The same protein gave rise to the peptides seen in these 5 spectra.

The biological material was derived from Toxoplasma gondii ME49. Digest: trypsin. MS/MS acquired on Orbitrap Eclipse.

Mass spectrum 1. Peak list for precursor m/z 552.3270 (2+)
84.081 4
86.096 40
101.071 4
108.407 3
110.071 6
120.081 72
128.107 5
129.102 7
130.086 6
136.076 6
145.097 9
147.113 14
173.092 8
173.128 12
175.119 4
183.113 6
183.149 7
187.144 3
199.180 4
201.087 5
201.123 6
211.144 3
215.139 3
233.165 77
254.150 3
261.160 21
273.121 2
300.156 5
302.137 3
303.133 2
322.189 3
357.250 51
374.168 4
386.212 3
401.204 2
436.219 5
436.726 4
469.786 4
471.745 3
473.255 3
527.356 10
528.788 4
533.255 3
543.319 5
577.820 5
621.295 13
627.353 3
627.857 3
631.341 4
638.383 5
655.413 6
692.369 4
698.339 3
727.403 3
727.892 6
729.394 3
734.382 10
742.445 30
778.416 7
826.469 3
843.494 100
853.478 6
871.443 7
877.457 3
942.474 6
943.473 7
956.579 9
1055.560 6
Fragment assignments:
- 84.08: imm. K-17
- 86.10: imm. L/I
- 101.07: imm. Q
- 120.08: imm. F
- 129.10: y1-18
- 130.09: y1-17
- 147.11: y1
- 183.15: internal LP-28
- 187.14: internal LT-28
- 211.14: internal LP
- 215.14: internal LT
- 233.17: a2
- 261.16: b2
- 273.12: internal SQG
- 357.25: y3
- 374.17: internal TSQG
- 469.79: y9-18^2+
- 527.36: y5
- 543.32: parent-18^2+
- 638.38: y6-17
- 655.41: y6
- 729.39: b7-18
- 742.45: y7
- 826.47: y8-17
- 843.49: y8
- 956.58: y9
Likeliest peptide: FLTSQGLPIK [very strong, 99%]

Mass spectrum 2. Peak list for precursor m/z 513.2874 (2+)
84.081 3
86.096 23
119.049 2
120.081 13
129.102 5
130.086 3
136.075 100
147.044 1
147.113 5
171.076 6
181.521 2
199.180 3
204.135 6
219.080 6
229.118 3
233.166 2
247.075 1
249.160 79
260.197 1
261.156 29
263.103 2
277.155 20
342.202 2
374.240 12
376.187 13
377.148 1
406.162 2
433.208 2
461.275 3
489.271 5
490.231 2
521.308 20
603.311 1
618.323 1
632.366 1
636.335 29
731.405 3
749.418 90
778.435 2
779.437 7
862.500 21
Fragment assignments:
- 84.08: imm. K-17
- 86.10: imm. L/I
- 120.08: imm. F
- 129.10: y1-18
- 130.09: y1-17
- 136.08: imm. Y
- 147.11: y1
- 204.14: y2
- 229.12: internal LD
- 249.16: a2
- 261.16: y3
- 263.10: internal DF
- 277.16: b2
- 342.20: internal LLD
- 374.24: y4
- 376.19: internal LDF
- 433.21: internal DFIG
- 489.27: internal LLDF
- 521.31: y5
- 618.32: y6-18
- 636.34: y6
- 731.41: y7-18
- 749.42: y7
- 862.50: y8
Likeliest peptide: YLLDFIGGK [very strong, 99%]

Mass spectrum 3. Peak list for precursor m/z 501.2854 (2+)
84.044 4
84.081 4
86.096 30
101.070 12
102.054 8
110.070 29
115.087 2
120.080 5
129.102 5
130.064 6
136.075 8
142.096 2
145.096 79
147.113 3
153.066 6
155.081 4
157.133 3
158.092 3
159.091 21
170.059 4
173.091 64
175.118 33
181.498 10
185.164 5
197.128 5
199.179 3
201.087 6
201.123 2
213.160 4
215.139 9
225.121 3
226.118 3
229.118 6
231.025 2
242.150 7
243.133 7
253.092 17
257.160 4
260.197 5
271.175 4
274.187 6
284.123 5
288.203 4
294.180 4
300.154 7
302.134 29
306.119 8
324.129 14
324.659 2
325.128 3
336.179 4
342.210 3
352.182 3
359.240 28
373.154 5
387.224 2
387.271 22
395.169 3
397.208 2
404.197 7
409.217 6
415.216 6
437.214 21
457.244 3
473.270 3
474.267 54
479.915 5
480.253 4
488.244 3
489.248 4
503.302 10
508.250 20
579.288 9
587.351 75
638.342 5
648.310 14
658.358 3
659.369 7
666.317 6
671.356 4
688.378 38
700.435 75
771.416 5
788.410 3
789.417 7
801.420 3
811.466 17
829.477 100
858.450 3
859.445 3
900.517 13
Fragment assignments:
- 84.04: imm. E-18
- 86.10: imm. L/I
- 102.05: imm. E
- 145.10: a2
- 155.08: b2-18
- 158.09: y1-17
- 173.09: b2
- 175.12: y1
- 201.09: internal AE
- 201.12: internal ID-28
- 215.14: internal EL-28
- 225.12: internal EL-18
- 229.12: internal ID
- 243.13: internal EL
- 271.18: y2-17
- 284.12: b3-18
- 288.20: y2
- 294.18: y5^2+
- 300.15: internal IDA
- 302.13: b3
- 342.21: y3-17
- 359.24: y3
- 387.22: a4
- 397.21: b4-18
- 415.22: b4
- 457.24: y4-17
- 474.27: y4
- 587.35: y5
- 700.44: y6
- 811.47: y7-18
- 829.48: y7
- 900.52: y8
Likeliest peptide: TAELIDALR [very strong, 99%]
Probably co-isolated: HDAIAASM[+15.9949]WDLVR, 3+, precursor 500.91. Ions: b2 253.09, y2 274.19, b3 324.13, y3 387.27, b4 437.21, b5 508.25, b6 579.29, b7 666.32, y5 688.38

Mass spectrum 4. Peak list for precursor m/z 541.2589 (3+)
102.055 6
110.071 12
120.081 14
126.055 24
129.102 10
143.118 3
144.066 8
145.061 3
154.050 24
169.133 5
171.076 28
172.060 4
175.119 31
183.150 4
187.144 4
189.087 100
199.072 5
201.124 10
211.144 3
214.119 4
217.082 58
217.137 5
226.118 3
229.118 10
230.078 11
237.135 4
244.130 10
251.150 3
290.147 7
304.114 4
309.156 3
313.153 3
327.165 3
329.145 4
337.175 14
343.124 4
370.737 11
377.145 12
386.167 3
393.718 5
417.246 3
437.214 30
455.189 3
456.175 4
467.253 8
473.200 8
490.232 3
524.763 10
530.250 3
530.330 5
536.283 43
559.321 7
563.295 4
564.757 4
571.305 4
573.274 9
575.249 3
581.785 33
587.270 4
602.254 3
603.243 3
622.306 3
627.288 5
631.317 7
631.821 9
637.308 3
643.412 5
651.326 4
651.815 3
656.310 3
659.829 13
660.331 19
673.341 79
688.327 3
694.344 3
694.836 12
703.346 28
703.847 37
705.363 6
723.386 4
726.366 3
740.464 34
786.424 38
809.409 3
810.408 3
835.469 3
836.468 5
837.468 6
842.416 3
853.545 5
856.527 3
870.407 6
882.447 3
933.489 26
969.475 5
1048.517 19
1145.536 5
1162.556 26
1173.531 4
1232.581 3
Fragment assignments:
- 102.06: imm. E
- 110.07: imm. H
- 120.08: imm. F
- 145.06: internal SG
- 175.12: y1
- 189.09: a2
- 199.07: b2-18
- 214.12: internal VN
- 217.08: b2
- 226.12: internal SGV-18
- 230.08: internal ND
- 237.14: internal HV
- 244.13: internal SGV
- 251.15: internal LH
- 290.15: y2
- 304.11: b3
- 329.15: internal VND
- 337.18: y5^2+
- 343.12: b4-18
- 377.15: internal NDF
- 386.17: internal GVND
- 393.72: y6^2+
- 437.21: y3
- 467.25: y7^2+
- 490.23: internal NDFL
- 524.76: y8^2+
- 536.28: y4
- 573.27: y9-17^2+
- 581.79: y9^2+
- 631.32: y10^2+
- 631.82: y10^2+ isotope
- 656.31: y5-17
- 659.83: y11^2+
- 660.33: y11^2+ isotope
- 673.34: y5
- 694.34: y12-18^2+
- 694.84: y12-17^2+
- 703.35: y12^2+
- 703.85: y12^2+ isotope
- 786.42: y6
- 933.49: y7
- 1048.52: y8
- 1145.54: y9-17
- 1162.56: y9
Likeliest peptide: SESGVNDFLHVFDR [very strong, 99%]

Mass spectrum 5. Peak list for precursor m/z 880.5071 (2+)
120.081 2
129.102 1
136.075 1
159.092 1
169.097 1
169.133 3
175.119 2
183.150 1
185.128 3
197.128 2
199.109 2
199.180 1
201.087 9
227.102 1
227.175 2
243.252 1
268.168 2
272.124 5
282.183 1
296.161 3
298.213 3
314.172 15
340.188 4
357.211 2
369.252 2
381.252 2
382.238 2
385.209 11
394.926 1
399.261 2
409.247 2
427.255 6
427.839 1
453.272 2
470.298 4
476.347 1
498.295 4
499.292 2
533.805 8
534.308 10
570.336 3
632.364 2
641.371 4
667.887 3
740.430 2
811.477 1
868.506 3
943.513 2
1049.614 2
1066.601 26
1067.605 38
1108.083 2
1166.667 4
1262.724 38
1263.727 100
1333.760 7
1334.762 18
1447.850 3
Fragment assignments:
- 175.12: y1
- 201.09: b2
- 268.17: internal APV
- 282.18: internal LAP
- 296.16: b3-18
- 298.21: internal ALL
- 314.17: b3
- 369.25: internal ALLA
- 381.25: internal LAPV
- 399.26: a4
- 409.25: b4-18
- 427.26: b4
- 470.30: a5
- 498.30: b5
- 533.81: y12^2+
- 570.34: y6
- 641.37: y7
- 811.48: y9
- 868.51: y10
- 1066.60: y12
- 1262.72: y14
- 1333.76: y15
Likeliest peptide: EALLAPVPTGAVAGPLAGR [very strong, 99%]

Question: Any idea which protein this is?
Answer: EF-hand domain-containing protein (TGME49_230350, A0A125YWX8).

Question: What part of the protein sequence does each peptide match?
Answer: EALLAPVPTGAVAGPLAGR (416-434), TAELIDALR (1045-1053), FLTSQGLPIK (1110-1119), SESGVNDFLHVFDR (1120-1133), YLLDFIGGK (1205-1213).

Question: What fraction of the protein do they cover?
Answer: In residues: 61 of 1254, or 5%.